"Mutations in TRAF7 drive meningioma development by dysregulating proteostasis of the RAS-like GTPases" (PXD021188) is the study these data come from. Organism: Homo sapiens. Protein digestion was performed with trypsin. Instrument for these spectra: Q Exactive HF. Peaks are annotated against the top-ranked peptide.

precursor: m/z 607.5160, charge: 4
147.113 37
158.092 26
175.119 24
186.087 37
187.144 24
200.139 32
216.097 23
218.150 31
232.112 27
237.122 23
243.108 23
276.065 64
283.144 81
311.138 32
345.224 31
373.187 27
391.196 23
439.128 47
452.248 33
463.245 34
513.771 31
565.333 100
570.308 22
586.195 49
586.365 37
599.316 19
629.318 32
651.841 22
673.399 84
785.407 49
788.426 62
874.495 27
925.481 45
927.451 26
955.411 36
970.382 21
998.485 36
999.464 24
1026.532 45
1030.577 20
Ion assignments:
ion	m/z
y1 +K	147.113
y5	586.365
y6 +S	673.399
y7 +D	788.426
y8 +H	925.481
y8(2+)	463.245
y9 +T	1026.532
y9(2+)	513.771
y10(2+) +L	570.308
y11(2+) +Y	651.841
b2 +FY	311.138
b4 +C(+57.02)D	586.195
a2	283.144
int(YC(+57.02)D)	439.128
Best match: FYC(+57.02)DYC(+57.02)DTYLTHDSPSVRK
Match confidence: near certain
Calculated mass: 2426.0307 Da | Mass error: +1.7 ppm | Intensity explained: 43% | Bond coverage: 10 of 18 | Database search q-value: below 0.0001 | Protein's organism: Homo sapiens | Precursor neutral mass: 2426.035 Da